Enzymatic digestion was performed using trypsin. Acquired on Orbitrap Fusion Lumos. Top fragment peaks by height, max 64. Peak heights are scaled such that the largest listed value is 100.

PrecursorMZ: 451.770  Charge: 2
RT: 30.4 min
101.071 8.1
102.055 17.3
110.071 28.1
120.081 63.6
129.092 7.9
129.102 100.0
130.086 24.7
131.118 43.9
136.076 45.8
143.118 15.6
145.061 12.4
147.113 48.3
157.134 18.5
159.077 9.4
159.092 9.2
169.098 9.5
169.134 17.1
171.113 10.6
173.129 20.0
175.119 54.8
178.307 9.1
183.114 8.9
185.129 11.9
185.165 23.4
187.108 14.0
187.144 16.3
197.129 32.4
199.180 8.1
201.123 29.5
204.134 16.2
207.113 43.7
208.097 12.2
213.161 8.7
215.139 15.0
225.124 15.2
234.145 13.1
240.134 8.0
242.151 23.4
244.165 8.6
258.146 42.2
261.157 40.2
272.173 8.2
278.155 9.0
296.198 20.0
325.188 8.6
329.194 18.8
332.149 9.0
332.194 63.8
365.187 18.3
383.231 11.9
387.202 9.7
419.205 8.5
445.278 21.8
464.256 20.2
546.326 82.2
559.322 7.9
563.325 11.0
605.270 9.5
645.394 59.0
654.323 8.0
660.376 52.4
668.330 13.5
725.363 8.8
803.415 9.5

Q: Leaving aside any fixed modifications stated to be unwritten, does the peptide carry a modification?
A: Negative.

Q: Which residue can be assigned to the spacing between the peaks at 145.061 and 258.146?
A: Spacing 113.085 -> leucine or isoleucine (L/I), residue mass 113.084.

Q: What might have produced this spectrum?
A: SGLVTIAGGK, probability 0.99

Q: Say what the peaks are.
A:
129.102  y1-H2O
130.086  y1-NH3
145.061  b2
147.113  y1
187.108  y2-NH3
204.134  y2
240.134  b3-H2O
242.151  IAG internal
258.146  b3
261.157  y3
332.194  y4
445.278  y5
546.326  y6
645.394  y7

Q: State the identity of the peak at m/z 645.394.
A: It is y7 at m/z 645.394: the last 7 residues (VTIAGGK), charge 1+.

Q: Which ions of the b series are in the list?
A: b2 and b3.